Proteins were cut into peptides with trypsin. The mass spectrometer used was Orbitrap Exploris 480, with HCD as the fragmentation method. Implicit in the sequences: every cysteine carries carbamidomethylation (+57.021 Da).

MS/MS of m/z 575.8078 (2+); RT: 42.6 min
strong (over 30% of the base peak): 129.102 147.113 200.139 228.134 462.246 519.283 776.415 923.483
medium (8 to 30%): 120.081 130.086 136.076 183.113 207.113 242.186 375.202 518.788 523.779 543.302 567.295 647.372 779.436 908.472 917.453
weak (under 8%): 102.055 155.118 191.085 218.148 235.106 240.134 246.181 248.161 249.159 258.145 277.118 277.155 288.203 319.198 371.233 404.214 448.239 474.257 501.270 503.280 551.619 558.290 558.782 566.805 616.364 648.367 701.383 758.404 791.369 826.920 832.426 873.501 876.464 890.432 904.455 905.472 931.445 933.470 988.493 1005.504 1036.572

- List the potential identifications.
  NLFEKAETAK
Estimated probability: 0.99
Next best: none

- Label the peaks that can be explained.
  {"147.113": "y(1)", "218.148": "y(2)", "319.198": "y(3)", "448.239": "y(4)", "647.372": "y(6)", "776.415": "y(7)", "923.483": "y(8)", "462.246": "y(8)++", "1036.572": "y(9)", "518.788": "y(9)++", "228.134": "b(2)", "375.202": "b(3)", "832.426": "b(7)", "933.470": "b(8)", "129.102": "y(1)-H2O", "130.086": "y(1)-NH3", "501.270": "y(5)-H2O", "758.404": "y(7)-H2O", "905.472": "y(8)-H2O", "200.139": "a(2)", "566.805": "parent-H2O++", "567.295": "parent-NH3++", "240.134": "int EK-H2O", "258.145": "int EK", "277.118": "int FE", "102.055": "immonium E", "120.081": "immonium F"}
Another precursor seems to contribute: YASELNPETK (2+), giving b(2) 235.106, y(2) 248.161, y(4) 474.257, y(6) 701.383, y(8) 917.453, y(9) 988.493